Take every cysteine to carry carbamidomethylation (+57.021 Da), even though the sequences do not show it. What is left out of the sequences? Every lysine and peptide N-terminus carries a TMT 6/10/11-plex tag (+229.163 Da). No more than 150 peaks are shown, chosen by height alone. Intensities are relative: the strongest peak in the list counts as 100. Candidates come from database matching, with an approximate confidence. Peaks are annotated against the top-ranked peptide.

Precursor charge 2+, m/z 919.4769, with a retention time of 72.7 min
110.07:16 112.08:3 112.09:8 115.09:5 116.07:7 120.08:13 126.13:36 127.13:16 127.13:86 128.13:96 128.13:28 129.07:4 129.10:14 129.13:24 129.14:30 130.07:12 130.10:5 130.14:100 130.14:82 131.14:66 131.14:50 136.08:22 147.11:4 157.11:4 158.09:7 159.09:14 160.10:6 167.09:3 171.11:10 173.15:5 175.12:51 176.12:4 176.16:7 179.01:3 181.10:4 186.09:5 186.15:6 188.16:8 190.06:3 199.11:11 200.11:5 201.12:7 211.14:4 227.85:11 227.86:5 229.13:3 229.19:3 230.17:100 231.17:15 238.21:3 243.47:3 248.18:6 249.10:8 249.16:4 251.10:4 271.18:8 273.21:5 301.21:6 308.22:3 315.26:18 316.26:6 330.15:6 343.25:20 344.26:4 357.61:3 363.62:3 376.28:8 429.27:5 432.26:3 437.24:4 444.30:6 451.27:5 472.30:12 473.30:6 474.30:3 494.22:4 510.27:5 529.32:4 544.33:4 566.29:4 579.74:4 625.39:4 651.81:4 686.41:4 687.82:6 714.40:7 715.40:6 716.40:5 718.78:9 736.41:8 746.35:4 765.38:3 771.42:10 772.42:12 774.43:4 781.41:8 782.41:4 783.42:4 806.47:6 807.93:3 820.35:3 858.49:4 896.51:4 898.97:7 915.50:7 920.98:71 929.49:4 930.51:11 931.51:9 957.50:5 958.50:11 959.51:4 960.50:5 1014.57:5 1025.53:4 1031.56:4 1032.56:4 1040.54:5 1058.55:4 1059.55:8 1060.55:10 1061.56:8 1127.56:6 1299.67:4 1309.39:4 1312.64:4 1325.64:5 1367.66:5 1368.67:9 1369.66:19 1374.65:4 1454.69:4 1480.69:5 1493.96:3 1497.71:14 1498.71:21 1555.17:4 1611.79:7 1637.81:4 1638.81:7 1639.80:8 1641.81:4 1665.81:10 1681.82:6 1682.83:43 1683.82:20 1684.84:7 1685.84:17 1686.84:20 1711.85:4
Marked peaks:
175.12 → y1 +R
451.27 → y3 +YI
343.25 → b1 +I
472.30 → b2 +E
529.32 → b3 +G
714.40 → b5 +GQ
771.42 → b6 +G
957.50 → b7 +W
1058.55 → b8 +T
157.11 → y1-H2O
158.09 → y1-NH3
271.18 → y2-NH3
1040.54 → b8-H2O
315.26 → a1
444.30 → a2
686.41 → a5
330.15 → internal-PTM
112.09 → imm(R-NH3)
136.08 → imm(Y)
159.09 → imm(W)
230.17 → cleaved tag
126.13 → tag reporter
127.13 → tag reporter
127.13 → tag reporter
128.13 → tag reporter
128.13 → tag reporter
129.13 → tag reporter
129.14 → tag reporter
130.14 → tag reporter
130.14 → tag reporter
131.14 → tag reporter
131.14 → tag reporter
176.12 → y1 isotope
231.17 → cleaved tag isotope
316.26 → a1 isotope
344.26 → b1 isotope
473.30 → b2 isotope
474.30 → b2 2nd isotope
715.40 → b5 isotope
716.40 → b5 2nd isotope
Rank 1: IEGGQGWTPTMYIR
Certainty: 0.99
Competing matches: none in contention
Molecular formula: C80[13C]4H129N20[15N]O23S | Theoretical neutral mass: 1836.9395 Da | Error: -0.2 ppm | Matched intensity: 55% | Bond coverage: 9 of 13 | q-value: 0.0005

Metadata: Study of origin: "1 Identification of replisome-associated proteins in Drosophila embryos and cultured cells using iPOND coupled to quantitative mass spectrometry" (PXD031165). Origin (species): Drosophila melanogaster. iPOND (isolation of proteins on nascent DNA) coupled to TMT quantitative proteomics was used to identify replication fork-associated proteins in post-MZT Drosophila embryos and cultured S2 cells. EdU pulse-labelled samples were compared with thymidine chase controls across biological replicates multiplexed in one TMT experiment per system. Conditions of this sample: extract: iPOND streptavidin pull-down of EdU-labelled nascent chromatin; multiplexed conditions: EdU pulse and thymidine chase replicates. Proteolysis was carried out with trypsin. Fragmentation was carried out by HCD.